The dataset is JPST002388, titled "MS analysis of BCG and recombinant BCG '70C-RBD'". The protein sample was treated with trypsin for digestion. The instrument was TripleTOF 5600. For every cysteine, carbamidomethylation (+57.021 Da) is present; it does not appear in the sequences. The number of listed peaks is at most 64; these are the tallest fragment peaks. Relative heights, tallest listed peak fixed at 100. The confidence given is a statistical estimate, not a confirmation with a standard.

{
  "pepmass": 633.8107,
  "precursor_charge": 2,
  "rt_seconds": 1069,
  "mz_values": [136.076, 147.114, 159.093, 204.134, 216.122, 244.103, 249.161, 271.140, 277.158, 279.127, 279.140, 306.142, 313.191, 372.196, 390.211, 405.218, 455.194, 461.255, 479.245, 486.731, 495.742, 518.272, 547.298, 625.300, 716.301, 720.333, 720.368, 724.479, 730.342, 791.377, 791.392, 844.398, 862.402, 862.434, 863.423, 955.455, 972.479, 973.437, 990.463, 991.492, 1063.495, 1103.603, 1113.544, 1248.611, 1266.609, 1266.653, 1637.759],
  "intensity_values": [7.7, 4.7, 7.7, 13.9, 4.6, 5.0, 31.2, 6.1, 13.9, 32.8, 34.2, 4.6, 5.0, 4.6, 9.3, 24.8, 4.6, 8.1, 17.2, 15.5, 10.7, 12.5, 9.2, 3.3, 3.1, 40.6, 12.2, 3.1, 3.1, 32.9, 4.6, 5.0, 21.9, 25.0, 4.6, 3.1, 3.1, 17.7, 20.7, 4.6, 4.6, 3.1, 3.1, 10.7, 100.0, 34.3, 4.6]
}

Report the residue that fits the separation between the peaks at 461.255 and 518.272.
For a gap of 57.017, the match is glycine (G), with residue mass 57.021.

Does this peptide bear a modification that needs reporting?
Yes. Present: deamidation on N7.

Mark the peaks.
ion	m/z
Imm-Y	136.076
y1	147.114
Imm-W	159.093
y2	204.134
a2	249.161
b2	277.158
internal-LQA	313.191
y3	390.211
b3	405.218
y4	461.255
y10-18(2+)	486.731
y10(2+)	495.742
y5	518.272
b5	547.298
parent-17(2+)	625.300
y7	720.333
y8	791.377
y9-18	844.398
y9	862.402
y10-18	972.479
y10-17	973.437
y10	990.463
b10	1063.495

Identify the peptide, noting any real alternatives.
YLQAASN[+0.9840]GAWGK [98%]

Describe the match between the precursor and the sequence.
Expected m/z 633.8093; deviation +2.2 ppm.